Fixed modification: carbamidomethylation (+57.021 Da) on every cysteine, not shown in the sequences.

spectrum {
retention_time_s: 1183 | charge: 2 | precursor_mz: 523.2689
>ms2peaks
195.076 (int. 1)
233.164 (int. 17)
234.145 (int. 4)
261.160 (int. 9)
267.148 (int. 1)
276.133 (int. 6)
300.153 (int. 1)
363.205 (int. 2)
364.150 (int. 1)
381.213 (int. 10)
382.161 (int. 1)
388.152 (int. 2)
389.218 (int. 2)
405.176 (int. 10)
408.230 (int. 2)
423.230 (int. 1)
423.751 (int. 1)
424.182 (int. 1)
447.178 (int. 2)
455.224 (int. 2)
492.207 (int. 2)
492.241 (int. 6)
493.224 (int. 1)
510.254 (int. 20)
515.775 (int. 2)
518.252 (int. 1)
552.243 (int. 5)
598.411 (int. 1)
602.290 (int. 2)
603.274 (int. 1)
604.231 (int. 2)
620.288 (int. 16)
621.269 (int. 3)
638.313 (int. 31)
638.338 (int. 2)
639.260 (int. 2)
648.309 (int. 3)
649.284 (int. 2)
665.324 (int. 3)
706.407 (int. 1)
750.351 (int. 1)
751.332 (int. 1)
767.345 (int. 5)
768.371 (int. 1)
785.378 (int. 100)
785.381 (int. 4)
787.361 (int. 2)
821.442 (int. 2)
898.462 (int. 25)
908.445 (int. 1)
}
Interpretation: FLFQEFSK
Estimated confidence: firm, 99%
PTMs: none
Formula: C52H72N10O13
Calculated mass: 1044.5280 Da
Protein's organism: Saccharomyces cerevisiae
Precursor neutral mass: 1044.523 Da
Order taken from the database: S7-K8
Peak assignments:
233.164 a2
234.145 y2
261.160 b2
276.133 int FQ
363.205 y3-H2O
364.150 int EFS
381.213 y3
389.218 int LFQ
405.176 int FQE
408.230 b3
492.207 int QEFS
492.241 y4-H2O
493.224 y4-NH3
510.254 y4
552.243 int FQEF
638.313 y5
648.309 b5-NH3
665.324 b5
785.381 y6
898.462 y7

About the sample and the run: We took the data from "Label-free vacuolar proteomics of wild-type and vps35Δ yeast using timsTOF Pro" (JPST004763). Sample source (organism): Saccharomyces cerevisiae. Sample details: strain: BY4741; material: isolated vacuoles; genotype: vps35 deletion; time: stationary phase. Proteins were proteolysed with trypsin. MS used: timsTOF Pro.